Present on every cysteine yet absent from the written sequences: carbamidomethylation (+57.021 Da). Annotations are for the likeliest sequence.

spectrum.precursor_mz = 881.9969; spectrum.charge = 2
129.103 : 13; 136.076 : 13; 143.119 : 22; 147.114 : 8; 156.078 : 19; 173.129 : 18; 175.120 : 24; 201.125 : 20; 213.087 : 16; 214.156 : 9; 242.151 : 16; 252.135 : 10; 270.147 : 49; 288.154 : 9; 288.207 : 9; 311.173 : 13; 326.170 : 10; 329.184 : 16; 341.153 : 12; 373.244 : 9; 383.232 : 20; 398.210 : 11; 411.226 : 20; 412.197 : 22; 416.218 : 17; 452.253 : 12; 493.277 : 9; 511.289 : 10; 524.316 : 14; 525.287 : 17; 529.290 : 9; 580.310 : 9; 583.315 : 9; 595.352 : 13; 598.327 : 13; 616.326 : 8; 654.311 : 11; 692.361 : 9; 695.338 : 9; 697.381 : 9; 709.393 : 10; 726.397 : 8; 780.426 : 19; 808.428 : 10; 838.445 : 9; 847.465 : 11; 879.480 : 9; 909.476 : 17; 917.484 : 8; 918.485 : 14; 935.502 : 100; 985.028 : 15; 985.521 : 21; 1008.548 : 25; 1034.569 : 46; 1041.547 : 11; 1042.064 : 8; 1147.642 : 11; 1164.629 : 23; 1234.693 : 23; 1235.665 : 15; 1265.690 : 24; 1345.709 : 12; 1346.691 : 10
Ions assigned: [(156.078, "y1"), (341.153, "y3"), (412.197, "y4"), (525.287, "y5"), (654.311, "y6"), (838.445, "y8"), (935.502, "y9"), (1034.569, "y10"), (1147.642, "y11"), (1234.693, "y12"), (201.125, "b2"), (288.154, "b3"), (529.290, "b5"), (616.326, "b6"), (917.484, "y9-H2O"), (918.485, "y9-NH3"), (1345.709, "y13-NH3"), (270.147, "b3-H2O"), (383.232, "b4-H2O"), (511.289, "b5-H2O"), (598.327, "b6-H2O"), (173.129, "a2"), (214.156, "int IQ-CO"), (242.151, "int IQ"), (311.173, "int SIQ-H2O"), (329.184, "int SIQ"), (411.226, "int PALE"), (416.218, "int SSIQ"), (595.352, "int PALEIA")]
Peptide call: ISSIQSIVPALEIANAH (99%)
PTMs: none
Error: +9.5 ppm
Explained intensity: 55%
Bonds covered: 12 of 16
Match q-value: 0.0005
From protein: 60 kDa heat shock protein, mitochondrial (HSPD1, P10809)
Position in protein: 251-267
Taxon: Homo sapiens
Order taken from the database: I1-S2, I4-Q5, A10-L11, N15-A16

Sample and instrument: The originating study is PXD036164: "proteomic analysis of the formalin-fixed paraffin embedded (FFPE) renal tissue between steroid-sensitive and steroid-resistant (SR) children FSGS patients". Derived from Homo sapiens. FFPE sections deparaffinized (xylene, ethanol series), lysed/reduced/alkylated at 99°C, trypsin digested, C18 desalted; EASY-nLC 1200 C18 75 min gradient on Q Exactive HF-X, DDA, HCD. Cleaved with trypsin. Ion dissociation was performed by HCD.